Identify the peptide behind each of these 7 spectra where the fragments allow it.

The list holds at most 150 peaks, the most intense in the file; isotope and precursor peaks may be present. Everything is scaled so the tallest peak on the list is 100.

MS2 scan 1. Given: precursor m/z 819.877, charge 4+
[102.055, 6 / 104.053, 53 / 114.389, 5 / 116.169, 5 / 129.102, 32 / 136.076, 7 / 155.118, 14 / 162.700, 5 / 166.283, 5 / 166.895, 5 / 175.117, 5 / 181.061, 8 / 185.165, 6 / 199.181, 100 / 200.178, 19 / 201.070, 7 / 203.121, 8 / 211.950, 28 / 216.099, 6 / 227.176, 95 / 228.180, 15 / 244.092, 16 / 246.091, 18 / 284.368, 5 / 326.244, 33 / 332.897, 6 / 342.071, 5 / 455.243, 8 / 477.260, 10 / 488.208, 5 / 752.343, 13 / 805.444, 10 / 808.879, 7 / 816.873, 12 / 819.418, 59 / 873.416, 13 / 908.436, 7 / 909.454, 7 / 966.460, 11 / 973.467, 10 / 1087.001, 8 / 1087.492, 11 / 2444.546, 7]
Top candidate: ILVMNEDGTMNENALQYQGMDRFEC[+71.0371]RK
ID confidence: 90%
Organism: Bacillus subtilis
Fragment matches: 199.181: a(2), 227.176: b(2), 104.053: imm M, 326.244: b(3), 129.102: y(1)-18, 246.091: internal MN, 244.092: internal NE, 228.180: b(2) iso1, 752.343: y(11)^2+, 973.467: b(9), 477.260: y(3), 1087.001: y(17)^2+, 455.243: y(6)^2+, 136.076: imm Y, 908.436: y(14)^2+, 216.099: internal NE-28, 102.055: imm E

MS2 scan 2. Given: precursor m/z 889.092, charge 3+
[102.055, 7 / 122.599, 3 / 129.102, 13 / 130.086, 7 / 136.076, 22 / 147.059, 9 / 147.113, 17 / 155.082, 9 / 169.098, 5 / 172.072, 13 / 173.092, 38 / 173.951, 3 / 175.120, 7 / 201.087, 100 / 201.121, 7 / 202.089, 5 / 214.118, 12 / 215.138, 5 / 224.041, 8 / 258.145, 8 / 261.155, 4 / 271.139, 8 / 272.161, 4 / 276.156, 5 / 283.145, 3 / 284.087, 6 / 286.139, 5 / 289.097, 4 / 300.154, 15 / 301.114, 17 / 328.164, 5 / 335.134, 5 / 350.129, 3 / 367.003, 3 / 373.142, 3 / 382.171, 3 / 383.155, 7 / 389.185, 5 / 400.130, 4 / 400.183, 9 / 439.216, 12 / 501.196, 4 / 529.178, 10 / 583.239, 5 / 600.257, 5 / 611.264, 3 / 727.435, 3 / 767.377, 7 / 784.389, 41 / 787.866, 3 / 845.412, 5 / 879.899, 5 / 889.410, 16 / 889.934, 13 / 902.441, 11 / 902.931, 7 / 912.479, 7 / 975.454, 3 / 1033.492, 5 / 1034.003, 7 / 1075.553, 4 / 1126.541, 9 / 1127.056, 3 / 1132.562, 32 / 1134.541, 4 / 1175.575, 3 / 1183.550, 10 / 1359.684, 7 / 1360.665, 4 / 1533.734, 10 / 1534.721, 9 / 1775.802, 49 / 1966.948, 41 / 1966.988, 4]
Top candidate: AEVNGEVYNGVC[+71.0371]NIGYKPTFYEK
ID confidence: 90%
Organism: Bacillus subtilis
Fragment matches: 201.087: b(2), 1966.948: y(16), 784.389: y(6), 173.092: a(2), 1132.562: y(9), 136.076: imm Y, 301.114: internal NGE, 147.113: y(1), 300.154: b(3), 129.102: y(1)-18, 172.072: internal NG, 439.216: y(3), 214.118: internal VN, 902.441: y(15)^2+, 1183.550: y(20)^2+, 1533.734: y(12), 400.183: internal EVNG, 1126.541: y(19)^2+, 271.139: internal VNG, 258.145: y(2)-18, 1359.684: y(11), 767.377: y(12)^2+, 130.086: y(1)-17, 102.055: imm E, 912.479: y(7), 286.139: internal GEV, 276.156: y(2), 202.089: b(2) iso1, 845.412: y(14)^2+, 583.239: b(6)-17, 600.257: b(6), 335.134: internal YNG, 1033.492: y(17)^2+, 272.161: a(3), 289.097: internal C[+71.0371]N, 1075.553: y(8), 975.454: y(16)-17^2+

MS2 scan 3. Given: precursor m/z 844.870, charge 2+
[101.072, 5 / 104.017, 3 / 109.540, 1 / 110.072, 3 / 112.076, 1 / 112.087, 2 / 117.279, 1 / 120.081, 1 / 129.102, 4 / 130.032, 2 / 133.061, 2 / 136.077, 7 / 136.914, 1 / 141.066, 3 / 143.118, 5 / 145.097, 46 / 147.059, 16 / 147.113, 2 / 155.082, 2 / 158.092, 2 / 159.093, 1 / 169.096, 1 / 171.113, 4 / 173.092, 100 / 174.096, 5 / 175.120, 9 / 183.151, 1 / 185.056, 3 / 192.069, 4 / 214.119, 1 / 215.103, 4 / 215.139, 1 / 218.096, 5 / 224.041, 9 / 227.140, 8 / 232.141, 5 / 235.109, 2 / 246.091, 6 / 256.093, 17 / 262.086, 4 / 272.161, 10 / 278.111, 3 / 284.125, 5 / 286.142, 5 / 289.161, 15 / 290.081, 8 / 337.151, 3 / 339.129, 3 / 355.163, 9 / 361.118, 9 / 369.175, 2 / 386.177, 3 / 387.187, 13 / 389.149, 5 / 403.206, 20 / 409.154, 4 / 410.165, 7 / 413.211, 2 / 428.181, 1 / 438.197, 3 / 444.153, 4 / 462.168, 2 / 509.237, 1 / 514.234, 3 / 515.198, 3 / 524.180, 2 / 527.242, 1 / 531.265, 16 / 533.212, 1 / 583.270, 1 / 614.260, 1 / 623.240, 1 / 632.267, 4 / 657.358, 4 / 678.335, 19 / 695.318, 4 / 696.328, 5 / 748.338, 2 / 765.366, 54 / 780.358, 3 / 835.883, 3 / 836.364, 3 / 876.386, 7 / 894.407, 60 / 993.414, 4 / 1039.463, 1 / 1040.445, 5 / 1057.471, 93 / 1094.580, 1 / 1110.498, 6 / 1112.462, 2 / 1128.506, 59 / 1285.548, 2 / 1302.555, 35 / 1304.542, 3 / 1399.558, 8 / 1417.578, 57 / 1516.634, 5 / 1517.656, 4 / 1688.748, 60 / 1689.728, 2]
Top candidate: TAVDC[+71.0371]AYESFQNGGR
ID confidence: 90%
Organism: Bacillus subtilis
Fragment matches: 173.092: b(2), 1057.471: y(9), 894.407: y(8), 1128.506: y(10), 1417.578: y(12), 765.366: y(7), 145.097: a(2), 1302.555: y(11), 403.206: y(4), 678.335: y(6), 531.265: y(5), 289.161: y(3), 387.187: b(4), 272.161: b(3), 175.120: y(1), 361.118: internal DC[+71.0371]A, 1399.558: y(12)-18, 290.081: internal DC[+71.0371], 136.077: imm Y, 876.386: y(8)-18, 246.091: internal C[+71.0371]A, 1110.498: y(10)-18, 1516.634: y(13), 232.141: y(2), 101.072: imm Q, 286.142: internal AVD, 389.149: internal VDC[+71.0371], 1040.445: y(9)-17, 218.096: internal C[+71.0371]A-28, 143.118: internal AV-28, 174.096: b(2) iso1, 171.113: internal AV, 409.154: internal C[+71.0371]AY, 262.086: internal DC[+71.0371]-28, 215.103: internal VD, 632.267: b(6), 514.234: y(5)-17, 836.364: p-17^2+, 386.177: y(4)-17, 235.109: internal AY, 524.180: internal DC[+71.0371]AY, 369.175: b(4)-18, 748.338: y(7)-17, 155.082: b(2)-18, 112.087: imm R-17, 158.092: y(1)-17, 1039.463: y(9)-18, 614.260: b(6)-18, 120.081: imm F

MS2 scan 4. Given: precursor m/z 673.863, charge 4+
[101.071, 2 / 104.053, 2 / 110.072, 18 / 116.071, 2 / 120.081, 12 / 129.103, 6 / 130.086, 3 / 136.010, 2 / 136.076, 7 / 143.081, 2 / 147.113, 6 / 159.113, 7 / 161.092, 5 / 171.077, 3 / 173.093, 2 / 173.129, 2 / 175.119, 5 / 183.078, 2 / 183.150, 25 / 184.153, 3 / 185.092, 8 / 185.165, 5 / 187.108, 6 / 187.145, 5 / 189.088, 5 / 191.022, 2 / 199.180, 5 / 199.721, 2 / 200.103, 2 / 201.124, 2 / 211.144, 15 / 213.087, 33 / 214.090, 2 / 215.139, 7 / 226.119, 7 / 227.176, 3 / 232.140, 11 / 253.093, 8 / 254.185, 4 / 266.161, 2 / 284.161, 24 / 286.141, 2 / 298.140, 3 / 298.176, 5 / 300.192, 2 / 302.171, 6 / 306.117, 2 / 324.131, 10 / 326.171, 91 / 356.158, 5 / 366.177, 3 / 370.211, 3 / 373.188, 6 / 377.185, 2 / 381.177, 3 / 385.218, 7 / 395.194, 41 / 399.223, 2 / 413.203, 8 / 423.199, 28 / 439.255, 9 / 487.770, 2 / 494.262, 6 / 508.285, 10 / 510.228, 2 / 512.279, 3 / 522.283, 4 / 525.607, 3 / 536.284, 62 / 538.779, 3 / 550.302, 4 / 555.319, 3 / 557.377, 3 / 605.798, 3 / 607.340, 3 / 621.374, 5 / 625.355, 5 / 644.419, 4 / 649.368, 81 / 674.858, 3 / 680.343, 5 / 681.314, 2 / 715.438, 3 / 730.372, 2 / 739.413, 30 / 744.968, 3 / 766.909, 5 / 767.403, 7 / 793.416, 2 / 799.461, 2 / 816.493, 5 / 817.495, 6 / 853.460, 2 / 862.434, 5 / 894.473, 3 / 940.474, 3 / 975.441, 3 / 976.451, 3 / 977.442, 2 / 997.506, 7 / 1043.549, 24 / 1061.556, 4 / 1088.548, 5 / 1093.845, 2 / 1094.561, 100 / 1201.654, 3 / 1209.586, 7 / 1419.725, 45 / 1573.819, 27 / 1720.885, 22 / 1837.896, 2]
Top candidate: HDAVIIPDLSVLPLDPGSNPSGITHK
ID confidence: 99%
Calculated monoisotopic mass: 2691.4232 Da
Organism: Bacillus subtilis
Fragment matches: 1094.561: y(11), 326.171: internal IPD, 649.368: b(6), 536.284: b(5), 1419.725: y(14), 213.087: internal PD, 739.413: y(7), 423.199: b(4), 183.150: internal IP-28, 1043.549: b(10)-18, 110.072: imm H, 211.144: internal IP, 324.131: b(3), 439.255: internal IIPD, 253.093: b(2), 185.092: internal PS, 413.203: internal PDLS, 997.506: y(10), 385.218: y(3), 159.113: internal SV-28, 1209.586: y(12), 215.139: internal IT, 187.108: internal SV, 147.113: y(1), 129.103: y(1)-18, 621.374: a(6), 187.145: internal IT-28, 766.909: y(15)^2+, 625.355: internal PDLSVL, 356.158: internal PGSN, 199.180: internal II-28, 522.283: b(10)-18^2+, 1061.556: b(10), 538.779: y(11)-18^2+, 370.211: y(7)^2+, 555.319: y(5), 184.153: internal IP-28 iso1, 130.086: y(1)-17, 227.176: internal II, 300.192: internal LSV, 399.223: internal DAVI, 286.141: internal DAV, 173.129: internal LS-28, 266.161: y(2)-18, 487.770: b(9)^2+, 853.460: y(8), 306.117: b(3)-18, 214.090: internal PD iso1, 201.124: internal LS

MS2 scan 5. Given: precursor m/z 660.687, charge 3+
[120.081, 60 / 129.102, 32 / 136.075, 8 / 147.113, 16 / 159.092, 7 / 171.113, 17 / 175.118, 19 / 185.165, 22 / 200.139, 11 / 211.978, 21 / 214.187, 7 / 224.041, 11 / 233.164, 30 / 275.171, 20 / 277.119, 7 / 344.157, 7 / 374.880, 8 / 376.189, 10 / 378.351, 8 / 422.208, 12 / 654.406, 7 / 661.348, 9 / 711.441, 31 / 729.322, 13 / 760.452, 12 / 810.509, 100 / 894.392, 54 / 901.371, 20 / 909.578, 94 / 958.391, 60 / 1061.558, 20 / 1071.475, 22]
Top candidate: KLGIEGLVVIGGDGSYM[+15.9949]GAK
ID confidence: 90%
Calculated monoisotopic mass: 1979.0398 Da
Organism: Bacillus subtilis
Fragment matches: 810.509: b(8), 909.578: b(9), 958.391: y(10), 894.392: y(10)-64, 129.102: y(1)-18, 711.441: b(7), 1071.475: y(11), 901.371: y(9), 275.171: y(3), 171.113: internal LG, 147.113: y(1), 729.322: y(7), 422.208: y(4), 200.139: y(2)-18, 136.075: imm Y

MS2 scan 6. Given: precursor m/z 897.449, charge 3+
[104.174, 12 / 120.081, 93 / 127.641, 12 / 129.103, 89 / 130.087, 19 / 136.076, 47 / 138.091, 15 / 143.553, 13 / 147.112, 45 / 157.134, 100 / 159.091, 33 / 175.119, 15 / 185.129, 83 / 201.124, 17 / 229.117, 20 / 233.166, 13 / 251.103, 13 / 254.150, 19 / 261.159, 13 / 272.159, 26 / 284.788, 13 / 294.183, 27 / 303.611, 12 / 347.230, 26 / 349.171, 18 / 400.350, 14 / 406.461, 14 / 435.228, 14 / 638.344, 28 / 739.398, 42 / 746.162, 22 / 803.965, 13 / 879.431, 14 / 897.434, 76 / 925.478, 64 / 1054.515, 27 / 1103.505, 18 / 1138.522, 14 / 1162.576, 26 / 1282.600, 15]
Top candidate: LASYIQDKENVFDLEWTSGFTVK
ID confidence: 90%
Calculated monoisotopic mass: 2689.3275 Da
Organism: Bacillus subtilis
Fragment matches: 157.134: a(2), 120.081: imm F, 129.103: y(1)-18, 185.129: b(2), 925.478: y(8), 136.076: imm Y, 147.112: y(1), 739.398: y(7), 159.091: imm W, 638.344: y(6), 1054.515: y(9), 1162.576: b(10), 272.159: b(3), 347.230: y(3), 229.117: internal DL, 130.087: y(1)-17, 254.150: b(3)-18, 201.124: internal TV, 435.228: b(4), 251.103: internal SY

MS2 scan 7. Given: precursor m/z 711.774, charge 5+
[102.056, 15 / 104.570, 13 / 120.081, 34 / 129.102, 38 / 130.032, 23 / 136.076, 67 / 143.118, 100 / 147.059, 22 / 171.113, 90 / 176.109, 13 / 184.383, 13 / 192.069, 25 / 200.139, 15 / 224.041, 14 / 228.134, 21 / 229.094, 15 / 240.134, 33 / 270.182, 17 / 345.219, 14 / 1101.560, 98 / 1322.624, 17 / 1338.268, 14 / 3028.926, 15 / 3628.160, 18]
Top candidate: AVVLARPDEQGNLEVC[+71.0371]AYVVQKPGSEFAPAGLR
ID confidence: 60%
Fragment matches: 143.118: a(2), 1101.560: y(11), 171.113: b(2), 136.076: imm Y, 120.081: imm F, 240.134: internal APA, 228.134: internal NL, 270.182: b(3), 200.139: internal NL-28, 102.056: imm E, 345.219: y(3)

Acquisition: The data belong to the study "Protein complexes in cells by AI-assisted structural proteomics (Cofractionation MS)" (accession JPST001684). Origin (species): Bacillus subtilis subsp. subtilis str. 168. The proteins had been digested by trypsin. Data acquired on Q Exactive.